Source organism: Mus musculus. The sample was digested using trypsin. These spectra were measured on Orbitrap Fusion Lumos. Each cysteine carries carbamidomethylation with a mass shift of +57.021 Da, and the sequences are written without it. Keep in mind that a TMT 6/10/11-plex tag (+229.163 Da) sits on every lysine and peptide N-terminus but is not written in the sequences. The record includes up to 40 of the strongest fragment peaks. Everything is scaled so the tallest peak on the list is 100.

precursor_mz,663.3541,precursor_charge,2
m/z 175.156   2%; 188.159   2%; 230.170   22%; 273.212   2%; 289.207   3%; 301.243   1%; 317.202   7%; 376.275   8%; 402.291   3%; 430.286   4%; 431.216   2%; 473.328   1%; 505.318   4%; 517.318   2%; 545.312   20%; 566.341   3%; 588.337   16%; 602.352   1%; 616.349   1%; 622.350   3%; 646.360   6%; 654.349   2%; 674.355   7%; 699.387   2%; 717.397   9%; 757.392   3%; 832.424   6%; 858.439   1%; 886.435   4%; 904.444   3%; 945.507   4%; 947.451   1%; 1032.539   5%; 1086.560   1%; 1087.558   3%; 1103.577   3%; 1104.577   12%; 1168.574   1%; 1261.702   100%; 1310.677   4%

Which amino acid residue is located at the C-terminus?
Lysine (K).

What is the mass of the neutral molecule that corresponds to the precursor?
By the relation M = (m/z − 1.00728) × 2, M is 1324.694 Da.

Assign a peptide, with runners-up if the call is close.
SLDEM(ox)EK
Confidence: 0.99

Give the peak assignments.
cleaved tag (230.170), a1 (289.207), b1 (317.202), y1 (376.275), a2 (402.291), b2 (430.286), y2 (505.318), a3 (517.318), b3 (545.312), a4 (646.360), prec-18^2+ (654.349), b4 (674.355), y4-64 (717.397), b5-64 (757.392), y5-64 (832.424), b6-64 (886.435), y6-64 (945.507)

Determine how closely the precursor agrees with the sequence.
The expected m/z is 663.3548, making the error -1.0 ppm.